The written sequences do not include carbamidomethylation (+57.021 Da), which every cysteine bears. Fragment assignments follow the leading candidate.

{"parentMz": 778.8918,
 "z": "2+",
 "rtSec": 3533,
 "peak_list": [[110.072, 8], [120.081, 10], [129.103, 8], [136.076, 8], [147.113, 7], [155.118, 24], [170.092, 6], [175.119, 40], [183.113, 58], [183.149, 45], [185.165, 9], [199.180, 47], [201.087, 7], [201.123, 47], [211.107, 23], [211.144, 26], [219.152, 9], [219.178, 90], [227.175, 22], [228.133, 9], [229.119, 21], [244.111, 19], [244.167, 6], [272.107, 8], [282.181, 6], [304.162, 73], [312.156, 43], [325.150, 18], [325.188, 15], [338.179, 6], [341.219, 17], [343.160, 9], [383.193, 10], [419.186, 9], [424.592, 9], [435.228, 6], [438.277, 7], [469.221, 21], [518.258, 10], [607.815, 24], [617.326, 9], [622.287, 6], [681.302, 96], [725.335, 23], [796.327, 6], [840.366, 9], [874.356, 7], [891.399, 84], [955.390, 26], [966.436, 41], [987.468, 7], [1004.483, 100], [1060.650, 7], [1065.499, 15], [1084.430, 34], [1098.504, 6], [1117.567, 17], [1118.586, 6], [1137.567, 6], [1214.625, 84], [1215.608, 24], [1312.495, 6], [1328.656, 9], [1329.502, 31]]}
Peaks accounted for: y_1+ +R = 175.12, y_2+ +E = 304.16, y_3+ +D = 419.19, y_4+ +V = 518.26, y_5+ +V = 617.33, y_7+ +NC = 891.40, y_8+ +L = 1004.48, y_9+ +I = 1117.57, y_10+ +P = 1214.63, y_10++ = 607.82, y_11+ +N = 1328.66, b_2+ +EV = 229.12, b_3+ +N = 343.16, y_8-NH3+ = 987.47, b_2-H2O+ = 211.11, b_3-H2O+ = 325.15, a_2+ = 201.12, int(NPI) = 325.19, int(ILN) = 341.22
Best candidate: EVNPILNCVVDER (prob. 99%)
PTMs: only the fixed ones | Elemental formula: C65H109N19O23S | Theoretical neutral mass: 1555.7664 Da | Matched intensity: 41% | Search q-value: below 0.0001 | Protein match: LD05247p (Dmel\CG8839, Q7K2E1) | Species: Drosophila melanogaster | Order not shown by the fragments: E1-V2, N7-C8

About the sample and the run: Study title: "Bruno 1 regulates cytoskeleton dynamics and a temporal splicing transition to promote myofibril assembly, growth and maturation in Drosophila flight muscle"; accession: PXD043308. Origin (species): Drosophila melanogaster. The sample: material: flight muscle. The peptides come from proteins digested with trypsin. These are HCD spectra acquired on Q Exactive HF.